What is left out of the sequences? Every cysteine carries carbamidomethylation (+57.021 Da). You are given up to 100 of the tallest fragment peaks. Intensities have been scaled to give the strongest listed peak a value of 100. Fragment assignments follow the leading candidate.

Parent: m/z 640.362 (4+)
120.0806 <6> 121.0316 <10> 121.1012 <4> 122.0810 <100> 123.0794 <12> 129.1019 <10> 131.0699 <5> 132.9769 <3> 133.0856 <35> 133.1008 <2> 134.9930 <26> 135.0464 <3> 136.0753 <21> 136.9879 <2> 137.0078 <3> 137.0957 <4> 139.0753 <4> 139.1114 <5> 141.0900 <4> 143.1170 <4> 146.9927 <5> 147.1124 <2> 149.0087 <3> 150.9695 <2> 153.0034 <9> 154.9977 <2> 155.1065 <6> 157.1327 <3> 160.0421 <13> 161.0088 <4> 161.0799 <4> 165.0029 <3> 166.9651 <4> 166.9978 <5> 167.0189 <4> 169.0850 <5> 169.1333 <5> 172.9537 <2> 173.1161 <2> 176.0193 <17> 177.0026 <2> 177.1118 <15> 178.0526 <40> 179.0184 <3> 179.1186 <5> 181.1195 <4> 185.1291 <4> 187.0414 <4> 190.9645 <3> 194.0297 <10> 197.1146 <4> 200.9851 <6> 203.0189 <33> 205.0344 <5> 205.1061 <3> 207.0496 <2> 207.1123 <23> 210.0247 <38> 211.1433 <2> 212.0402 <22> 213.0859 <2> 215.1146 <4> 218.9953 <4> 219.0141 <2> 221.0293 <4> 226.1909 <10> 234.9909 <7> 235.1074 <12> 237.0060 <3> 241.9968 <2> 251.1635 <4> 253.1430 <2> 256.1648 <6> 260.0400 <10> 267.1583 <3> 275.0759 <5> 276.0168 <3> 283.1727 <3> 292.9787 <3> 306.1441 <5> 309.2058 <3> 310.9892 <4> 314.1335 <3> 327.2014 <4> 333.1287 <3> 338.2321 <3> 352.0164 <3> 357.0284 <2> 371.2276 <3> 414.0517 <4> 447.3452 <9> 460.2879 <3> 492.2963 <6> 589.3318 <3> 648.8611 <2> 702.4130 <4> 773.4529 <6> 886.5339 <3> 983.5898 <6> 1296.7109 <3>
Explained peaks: {"147.11": "y1 +K", "460.29": "y4 +ANK", "589.33": "y5 +E", "197.11": "y5+++", "702.41": "y6 +L", "773.45": "y7 +A", "886.53": "y8 +L", "983.59": "y9 +P", "492.30": "y9++", "1296.71": "y12 +PDT", "648.86": "y12++", "235.11": "b2 +AY", "306.14": "b3 +A", "129.10": "y1-H2O", "207.11": "a2", "120.08": "imm F", "136.08": "imm Y"}
Proposed peptides:
* AYAALAALEKLFPDTPLALEANKK (prob. 0.90)
Modifications: none
Molecular formula: C119H192N28O34
Explained intensity: 16%
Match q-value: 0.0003
From protein: Interleukin enhancer-binding factor 3 (Ilf3, Q9Z1X4)
Species: Mus musculus
Neutral mass: 2557.419 Da
Order taken from the database: A1-Y2, A4-F12, P13-T15, A21-K23

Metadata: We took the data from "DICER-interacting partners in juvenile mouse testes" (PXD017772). The sample was obtained from Mus musculus. Experimental condition: material: testis lysate; time: 17-18 days postpartum; treatment: anti-DICER immunoprecipitation; extract: immunoprecipitate, on-bead trypsin digest. Digestion protease: trypsin. MS2 spectra: HCD, acquired on Q Exactive HF-X.